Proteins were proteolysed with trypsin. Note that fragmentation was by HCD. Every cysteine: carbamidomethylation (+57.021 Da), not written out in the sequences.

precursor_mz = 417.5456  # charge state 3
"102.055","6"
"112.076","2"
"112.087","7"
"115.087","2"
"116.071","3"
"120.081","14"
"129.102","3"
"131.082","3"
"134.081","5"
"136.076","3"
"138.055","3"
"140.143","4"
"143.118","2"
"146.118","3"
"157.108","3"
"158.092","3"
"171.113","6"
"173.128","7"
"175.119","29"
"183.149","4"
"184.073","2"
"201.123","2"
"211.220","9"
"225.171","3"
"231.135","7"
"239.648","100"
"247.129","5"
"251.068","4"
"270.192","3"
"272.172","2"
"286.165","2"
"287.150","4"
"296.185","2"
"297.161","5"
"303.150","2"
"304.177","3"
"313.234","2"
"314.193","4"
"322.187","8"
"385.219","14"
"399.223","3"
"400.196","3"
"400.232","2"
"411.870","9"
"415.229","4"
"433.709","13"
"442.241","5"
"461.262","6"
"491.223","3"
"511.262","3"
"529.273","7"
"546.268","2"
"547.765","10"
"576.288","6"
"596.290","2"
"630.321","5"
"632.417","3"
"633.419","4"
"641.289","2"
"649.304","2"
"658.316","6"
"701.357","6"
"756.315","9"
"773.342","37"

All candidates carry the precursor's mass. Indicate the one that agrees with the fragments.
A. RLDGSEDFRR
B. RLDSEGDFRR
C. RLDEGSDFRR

A, RLDGSEDFRR.

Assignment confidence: 0.99
Ion assignments: 175.119: y1 | 239.648: y3^2 | 297.161: y4^2 | 433.709: y7^2 | 491.223: y8^2 | 547.765: y9^2 | 270.192: b2 | 385.219: b3 | 442.241: b4 | 529.273: b5 | 658.316: b6 | 773.342: b7 | 157.108: y1-H2O | 158.092: y1-NH3 | 314.193: y2-NH3 | 461.262: y3-NH3 | 231.135: y3-NH3^2 | 576.288: y4-NH3 | 511.262: b5-H2O | 641.289: b6-NH3 | 756.315: b7-NH3 | 630.321: a6 | 411.870: prec-NH3^3 | 304.177: int(FR) | 102.055: imm(E) | 112.087: imm(R-NH3) | 120.081: imm(F)